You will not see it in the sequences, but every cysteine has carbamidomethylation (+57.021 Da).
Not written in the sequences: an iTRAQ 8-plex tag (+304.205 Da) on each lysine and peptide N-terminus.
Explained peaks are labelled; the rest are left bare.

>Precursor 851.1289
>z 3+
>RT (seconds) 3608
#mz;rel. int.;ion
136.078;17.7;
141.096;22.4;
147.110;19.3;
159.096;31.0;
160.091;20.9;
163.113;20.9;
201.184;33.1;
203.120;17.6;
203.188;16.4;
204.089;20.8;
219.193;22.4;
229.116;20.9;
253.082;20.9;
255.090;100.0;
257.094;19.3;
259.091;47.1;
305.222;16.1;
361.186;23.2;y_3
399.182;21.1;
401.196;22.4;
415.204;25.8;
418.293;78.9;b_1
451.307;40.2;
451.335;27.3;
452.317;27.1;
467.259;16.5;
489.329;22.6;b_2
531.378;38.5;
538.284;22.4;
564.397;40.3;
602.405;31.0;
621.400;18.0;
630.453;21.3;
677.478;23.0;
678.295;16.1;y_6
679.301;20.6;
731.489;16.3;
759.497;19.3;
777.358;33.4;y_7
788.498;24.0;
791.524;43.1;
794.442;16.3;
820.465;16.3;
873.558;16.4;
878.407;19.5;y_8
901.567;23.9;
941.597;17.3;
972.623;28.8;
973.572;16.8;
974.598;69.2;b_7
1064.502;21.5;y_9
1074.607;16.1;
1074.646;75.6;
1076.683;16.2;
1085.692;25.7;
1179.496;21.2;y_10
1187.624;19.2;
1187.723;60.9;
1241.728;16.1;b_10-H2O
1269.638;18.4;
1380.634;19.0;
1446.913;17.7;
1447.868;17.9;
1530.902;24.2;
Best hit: LALTGVDVVSLDWTVDMAEGR (confidence 90%)
Modifications: only the fixed ones
Chemical formula: C105[13C]7H183N28[15N]O36S
Theoretical neutral mass: 2550.3306 Da
Measured neutral mass: 2550.365 Da

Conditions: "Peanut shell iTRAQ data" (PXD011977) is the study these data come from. Material from Arachis hypogaea was analysed. Conditions of this sample: run type: fraction series; material: shell; extract: high-pH reversed-phase peptide fraction; itraq channels: mixed treatment conditions. The protease used was trypsin. Instrument = TripleTOF 5600.